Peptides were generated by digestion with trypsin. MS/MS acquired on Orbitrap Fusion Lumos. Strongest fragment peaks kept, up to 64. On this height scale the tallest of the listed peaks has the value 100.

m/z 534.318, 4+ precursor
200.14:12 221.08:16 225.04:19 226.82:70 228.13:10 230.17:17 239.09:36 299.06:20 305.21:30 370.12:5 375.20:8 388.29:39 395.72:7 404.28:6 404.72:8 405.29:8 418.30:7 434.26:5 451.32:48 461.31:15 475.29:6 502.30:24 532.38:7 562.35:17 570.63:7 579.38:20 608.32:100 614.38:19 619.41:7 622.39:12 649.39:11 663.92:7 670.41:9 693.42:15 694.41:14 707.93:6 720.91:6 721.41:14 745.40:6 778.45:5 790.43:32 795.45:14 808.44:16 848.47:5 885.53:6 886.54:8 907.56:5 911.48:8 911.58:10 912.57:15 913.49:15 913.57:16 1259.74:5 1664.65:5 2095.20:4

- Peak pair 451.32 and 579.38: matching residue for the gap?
  It works out to 128.06, which fits glutamine (Q) (residue mass 128.06).

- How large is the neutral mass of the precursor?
  Neutral mass = 4 × (m/z − 1.00728) = 2133.243 Da.

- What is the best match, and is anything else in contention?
  [+304.2071]-STDISVK[+304.2071]TDQK[+304.2071]
Est. probability: 0.99

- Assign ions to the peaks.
  y1 +K[+304.2071] at 451.32, y2 +Q at 579.38, y3 +D at 694.41, y4 +T at 795.45, y5²⁺ +K[+304.2071] at 614.38, y6²⁺ +V at 663.92, b3 +[+304.2071]-STD at 608.32, b4 +I at 721.41, b5 +S at 808.44, b7²⁺ +VK[+304.2071] at 670.41, b9²⁺ +TD at 778.45, y2-NH3 at 562.35, b2-H2O at 475.29, b5-H2O at 790.43, internal SVK[+304.2071] at 619.41, internal K[+304.2071]TD at 649.39, tag ion at 305.21